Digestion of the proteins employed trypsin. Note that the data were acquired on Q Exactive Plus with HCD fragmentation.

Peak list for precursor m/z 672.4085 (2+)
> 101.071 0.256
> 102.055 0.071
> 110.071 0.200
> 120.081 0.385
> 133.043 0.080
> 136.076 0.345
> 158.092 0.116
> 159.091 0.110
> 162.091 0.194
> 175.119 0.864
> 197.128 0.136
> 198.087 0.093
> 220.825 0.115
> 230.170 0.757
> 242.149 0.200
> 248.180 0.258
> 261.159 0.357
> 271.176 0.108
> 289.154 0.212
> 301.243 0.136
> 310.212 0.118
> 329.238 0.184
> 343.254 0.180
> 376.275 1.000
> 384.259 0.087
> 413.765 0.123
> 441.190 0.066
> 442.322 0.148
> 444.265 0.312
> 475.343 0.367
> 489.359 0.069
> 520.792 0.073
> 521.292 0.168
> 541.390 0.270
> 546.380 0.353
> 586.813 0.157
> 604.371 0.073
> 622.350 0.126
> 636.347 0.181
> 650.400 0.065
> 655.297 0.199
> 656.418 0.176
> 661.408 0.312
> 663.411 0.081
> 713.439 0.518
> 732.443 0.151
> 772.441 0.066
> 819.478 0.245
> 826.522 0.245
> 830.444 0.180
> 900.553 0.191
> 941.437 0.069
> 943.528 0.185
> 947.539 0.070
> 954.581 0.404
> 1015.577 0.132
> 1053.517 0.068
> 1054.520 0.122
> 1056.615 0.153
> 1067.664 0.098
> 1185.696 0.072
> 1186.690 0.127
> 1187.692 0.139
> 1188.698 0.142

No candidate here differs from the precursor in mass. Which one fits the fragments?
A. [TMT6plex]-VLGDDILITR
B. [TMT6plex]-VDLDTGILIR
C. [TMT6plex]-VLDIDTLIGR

Best fit: B

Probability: 99%
Fragment annotation: 175.119 y1, 230.170 intact tag, 444.265 b2, 900.553 y8, 943.528 b7, 329.238 b1, 830.444 b6, 1056.615 b8, 301.243 a1, 1015.577 y9, 158.092 y1-NH3, 271.176 y2-NH3, 384.259 y3-NH3